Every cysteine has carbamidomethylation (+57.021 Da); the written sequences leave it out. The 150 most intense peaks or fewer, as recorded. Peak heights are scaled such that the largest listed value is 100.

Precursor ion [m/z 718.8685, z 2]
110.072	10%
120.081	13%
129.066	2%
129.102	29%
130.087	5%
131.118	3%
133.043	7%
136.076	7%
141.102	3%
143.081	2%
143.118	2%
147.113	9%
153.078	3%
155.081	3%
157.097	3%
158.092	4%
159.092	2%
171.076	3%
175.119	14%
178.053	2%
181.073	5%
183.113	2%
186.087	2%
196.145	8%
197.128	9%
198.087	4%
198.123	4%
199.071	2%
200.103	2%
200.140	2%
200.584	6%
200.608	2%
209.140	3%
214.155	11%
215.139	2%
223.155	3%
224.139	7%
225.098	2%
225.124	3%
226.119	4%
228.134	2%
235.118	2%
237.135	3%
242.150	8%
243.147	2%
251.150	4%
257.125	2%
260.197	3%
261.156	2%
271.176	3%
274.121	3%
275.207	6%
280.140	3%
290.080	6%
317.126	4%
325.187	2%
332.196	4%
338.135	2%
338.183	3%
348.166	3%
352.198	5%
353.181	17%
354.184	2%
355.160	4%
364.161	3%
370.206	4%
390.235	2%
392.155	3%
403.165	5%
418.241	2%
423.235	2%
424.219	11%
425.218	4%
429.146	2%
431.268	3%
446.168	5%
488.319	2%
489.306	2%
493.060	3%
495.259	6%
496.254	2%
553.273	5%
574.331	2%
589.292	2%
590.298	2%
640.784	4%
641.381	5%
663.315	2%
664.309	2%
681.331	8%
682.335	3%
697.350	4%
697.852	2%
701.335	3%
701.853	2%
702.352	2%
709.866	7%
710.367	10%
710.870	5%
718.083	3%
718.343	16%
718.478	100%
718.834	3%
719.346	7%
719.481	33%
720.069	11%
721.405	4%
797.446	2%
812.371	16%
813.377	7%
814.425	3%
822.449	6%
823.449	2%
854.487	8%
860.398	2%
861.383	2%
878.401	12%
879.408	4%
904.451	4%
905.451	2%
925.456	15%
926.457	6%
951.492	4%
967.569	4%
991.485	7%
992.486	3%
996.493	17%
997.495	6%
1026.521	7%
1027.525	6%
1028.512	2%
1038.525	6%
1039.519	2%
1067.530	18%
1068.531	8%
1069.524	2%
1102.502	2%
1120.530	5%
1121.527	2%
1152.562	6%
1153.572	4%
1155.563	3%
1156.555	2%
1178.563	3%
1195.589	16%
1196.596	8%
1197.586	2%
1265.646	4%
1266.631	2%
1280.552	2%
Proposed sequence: QLQAALMQQSYR
Conf.: very high, 99%
Modified residues: none; Molecular formula: C61H101N19O19S; Calculated mass: 1435.7242 Da; Mass error: -1.2 ppm; Backbone bonds with an ion: 9 of 11; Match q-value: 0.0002; Measured neutral mass: 1435.722 Da; Order not shown by the fragments: Q1-L2, Q9-S10
Peak assignments: imm. Y at 136.076, y1-NH3 at 158.092, y1 at 175.119, a2 at 214.155, b2-H2O at 224.139, b2-NH3 at 225.124, b2 at 242.150, y2 at 338.183, b3-H2O at 352.198, b3-NH3 at 353.181, b3-NH3 iso1 at 354.184, b3 at 370.206, b4-H2O at 423.235, b4-NH3 at 424.219, b4-NH3 iso1 at 425.218, b5-NH3 at 495.259, y4 at 553.273, y10-H2O++ at 589.292, y5-H2O at 663.315, y5-NH3 at 664.309, y5 at 681.331, y5 iso1 at 682.335, prec-H2O++ at 709.866, prec-H2O++ iso1 at 710.367, prec-H2O++ iso2 at 710.870, y6 at 812.371, y6 iso1 at 813.377, y7 at 925.456, y7 iso1 at 926.457, y8 at 996.493, y8 iso1 at 997.495, y9 at 1067.530, y9 iso1 at 1068.531, y10-NH3 at 1178.563, y10 at 1195.589, y10 iso1 at 1196.596

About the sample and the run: The sample was prepared from Tenebrio molitor. Sample conditions: material: ovary; time: 1 days post-eclosion. The proteins had been digested by trypsin. The peptide ions were fragmented by HCD; the mass spectrometer was Q Exactive HF.